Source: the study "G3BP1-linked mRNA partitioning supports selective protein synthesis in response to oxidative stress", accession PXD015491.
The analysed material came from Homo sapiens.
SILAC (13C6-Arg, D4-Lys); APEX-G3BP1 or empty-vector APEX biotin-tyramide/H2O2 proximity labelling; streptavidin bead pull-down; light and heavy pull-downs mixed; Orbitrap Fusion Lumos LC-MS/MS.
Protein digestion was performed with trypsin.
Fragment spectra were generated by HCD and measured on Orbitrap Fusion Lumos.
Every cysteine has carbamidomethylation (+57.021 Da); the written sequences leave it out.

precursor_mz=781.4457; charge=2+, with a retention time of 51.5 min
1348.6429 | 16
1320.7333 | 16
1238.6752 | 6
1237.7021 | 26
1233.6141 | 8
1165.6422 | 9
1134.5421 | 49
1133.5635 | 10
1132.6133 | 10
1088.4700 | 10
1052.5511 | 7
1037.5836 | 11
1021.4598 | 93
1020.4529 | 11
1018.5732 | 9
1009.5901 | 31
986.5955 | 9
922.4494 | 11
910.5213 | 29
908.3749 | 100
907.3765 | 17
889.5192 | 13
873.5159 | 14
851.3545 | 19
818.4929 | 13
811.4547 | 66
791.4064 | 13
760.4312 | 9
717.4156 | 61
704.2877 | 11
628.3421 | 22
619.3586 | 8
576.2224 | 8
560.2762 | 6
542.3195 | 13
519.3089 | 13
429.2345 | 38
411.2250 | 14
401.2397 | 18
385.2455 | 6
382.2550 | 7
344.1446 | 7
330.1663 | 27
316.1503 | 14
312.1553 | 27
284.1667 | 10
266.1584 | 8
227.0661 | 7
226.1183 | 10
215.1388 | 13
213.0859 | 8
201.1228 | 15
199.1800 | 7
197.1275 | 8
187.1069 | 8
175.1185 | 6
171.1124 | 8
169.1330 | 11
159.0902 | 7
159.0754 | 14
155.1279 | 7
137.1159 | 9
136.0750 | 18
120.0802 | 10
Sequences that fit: {"GAPVGGHILSYLLEK[Label:13C(6)15N(2)]": "99%"}
Formula: C66[13C]6H116N16[15N]2O20
Share of listed intensity explained: 18%
Cleavages seen: 10 of 14
Protein's organism: Homo sapiens
What each peak is:
1348.6429 | 16 "unknown"
1320.7333 | 16 "unknown"
1238.6752 | 6 "unknown"
1237.7021 | 26 "y11"
1233.6141 | 8 "unknown"
1165.6422 | 9 "b12"
1134.5421 | 49 "unknown"
1133.5635 | 10 "unknown"
1132.6133 | 10 "unknown"
1088.4700 | 10 "unknown"
1052.5511 | 7 "b11"
1037.5836 | 11 "unknown"
1021.4598 | 93 "unknown"
1020.4529 | 11 "unknown"
1018.5732 | 9 "unknown"
1009.5901 | 31 "unknown"
986.5955 | 9 "y8"
922.4494 | 11 "unknown"
910.5213 | 29 "unknown"
908.3749 | 100 "unknown"
907.3765 | 17 "unknown"
889.5192 | 13 "unknown"
873.5159 | 14 "y7"
851.3545 | 19 "unknown"
818.4929 | 13 "unknown"
811.4547 | 66 "unknown"
791.4064 | 13 "unknown"
760.4312 | 9 "y6"
717.4156 | 61 "y13^2"
704.2877 | 11 "unknown"
628.3421 | 22 "unknown"
619.3586 | 8 "y11^2"
576.2224 | 8 "unknown"
560.2762 | 6 "unknown"
542.3195 | 13 "unknown"
519.3089 | 13 "unknown"
429.2345 | 38 "unknown"
411.2250 | 14 "unknown"
401.2397 | 18 "unknown"
385.2455 | 6 "unknown"
382.2550 | 7 "unknown"
344.1446 | 7 "unknown"
330.1663 | 27 "unknown"
316.1503 | 14 "unknown"
312.1553 | 27 "unknown"
284.1667 | 10 "y2"
266.1584 | 8 "y2-H2O"
227.0661 | 7 "unknown"
226.1183 | 10 "b3"
215.1388 | 13 "unknown"
213.0859 | 8 "unknown"
201.1228 | 15 "unknown"
199.1800 | 7 "unknown"
197.1275 | 8 "unknown"
187.1069 | 8 "unknown"
175.1185 | 6 "unknown"
171.1124 | 8 "unknown"
169.1330 | 11 "unknown"
159.0902 | 7 "unknown"
159.0754 | 14 "unknown"
155.1279 | 7 "y1"
137.1159 | 9 "y1-H2O"
136.0750 | 18 "immonium Y"
120.0802 | 10 "unknown"